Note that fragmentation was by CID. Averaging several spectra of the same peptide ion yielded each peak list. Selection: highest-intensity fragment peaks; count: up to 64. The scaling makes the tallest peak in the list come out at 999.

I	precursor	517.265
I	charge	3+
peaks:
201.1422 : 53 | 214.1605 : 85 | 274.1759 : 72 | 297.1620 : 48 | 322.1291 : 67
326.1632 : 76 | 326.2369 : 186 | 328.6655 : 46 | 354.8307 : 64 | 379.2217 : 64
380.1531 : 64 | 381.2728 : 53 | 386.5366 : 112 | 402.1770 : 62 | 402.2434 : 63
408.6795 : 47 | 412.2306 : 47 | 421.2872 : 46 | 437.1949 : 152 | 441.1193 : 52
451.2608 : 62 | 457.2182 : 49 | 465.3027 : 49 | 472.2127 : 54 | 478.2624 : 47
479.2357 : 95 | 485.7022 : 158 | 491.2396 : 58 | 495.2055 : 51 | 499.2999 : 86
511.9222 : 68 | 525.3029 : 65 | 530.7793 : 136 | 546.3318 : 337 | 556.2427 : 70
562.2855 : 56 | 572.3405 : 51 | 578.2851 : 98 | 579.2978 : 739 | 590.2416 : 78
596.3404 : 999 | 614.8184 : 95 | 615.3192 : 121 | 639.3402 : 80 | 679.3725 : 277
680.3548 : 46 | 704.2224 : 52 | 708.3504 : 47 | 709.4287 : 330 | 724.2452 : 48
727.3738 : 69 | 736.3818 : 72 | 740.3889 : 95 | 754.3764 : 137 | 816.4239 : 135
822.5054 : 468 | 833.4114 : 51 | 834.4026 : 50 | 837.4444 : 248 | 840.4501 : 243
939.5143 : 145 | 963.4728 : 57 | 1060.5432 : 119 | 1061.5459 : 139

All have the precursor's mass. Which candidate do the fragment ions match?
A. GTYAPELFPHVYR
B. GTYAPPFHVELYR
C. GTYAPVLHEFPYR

Candidate B. Ion matches (b and y): 5 for A, 9 for B and 5 for C.

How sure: confident
Fragment assignments:
322.1291	b3
451.2608	y3
472.2127	b5-H2O
479.2357	internal PPFH
530.7793	y8(2+)
562.2855	y4-H2O
579.2978	y9(2+)
614.8184	y10(2+)
615.3192	y10(2+) M+1
679.3725	y5
816.4239	y6
963.4728	y7
1060.5432	y8
1061.5459	y8 M+1